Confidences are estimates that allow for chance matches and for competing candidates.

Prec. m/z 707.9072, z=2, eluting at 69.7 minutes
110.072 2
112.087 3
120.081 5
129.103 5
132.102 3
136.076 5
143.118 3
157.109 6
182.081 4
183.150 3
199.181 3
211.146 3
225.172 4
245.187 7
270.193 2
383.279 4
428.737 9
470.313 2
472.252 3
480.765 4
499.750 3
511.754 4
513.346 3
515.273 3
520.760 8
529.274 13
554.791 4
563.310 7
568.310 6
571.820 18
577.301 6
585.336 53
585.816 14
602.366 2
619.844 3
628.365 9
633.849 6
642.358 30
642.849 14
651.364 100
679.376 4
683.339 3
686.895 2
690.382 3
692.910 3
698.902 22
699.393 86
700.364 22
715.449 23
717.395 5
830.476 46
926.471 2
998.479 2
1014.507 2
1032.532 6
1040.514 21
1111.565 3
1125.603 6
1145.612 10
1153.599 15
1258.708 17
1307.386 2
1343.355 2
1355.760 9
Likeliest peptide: RLLSDDRSNILI
Confidence: 0.99
PTMs: none
Molecular formula: C60H107N19O20
Error: +4.1 ppm
Share of listed intensity explained: 63%
Bond coverage: 11 of 11
Organism: Homo sapiens
Precursor neutral mass: 1413.800 Da
Order not shown by the fragments: none
Peak identities: 112.087 -> immonium R-17, 132.102 -> y1, 245.187 -> y2, 270.193 -> b2, 383.279 -> b3, 428.737 -> b7(2+), 470.313 -> b4, 472.252 -> b8(2+), 520.760 -> b9-17(2+), 529.274 -> b9(2+), 568.310 -> b5-17, 577.301 -> b10-17(2+), 585.336 -> b5, 585.816 -> b10(2+), 633.849 -> b11-17(2+), 642.358 -> b11(2+), 683.339 -> b6-17, 698.902 -> precursor-18(2+), 699.393 -> precursor-17(2+), 700.364 -> b6, 715.449 -> y6, 830.476 -> y7, 926.471 -> b8-17, 1032.532 -> y9, 1040.514 -> b9-17, 1145.612 -> y10, 1153.599 -> b10-17, 1258.708 -> y11

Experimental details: The sample was obtained from Homo sapiens. Sample details: extract: MHC class I immunoprecipitated peptides. No enzymatic digestion preceded the measurement of these peptides. Spectra from orbitrap.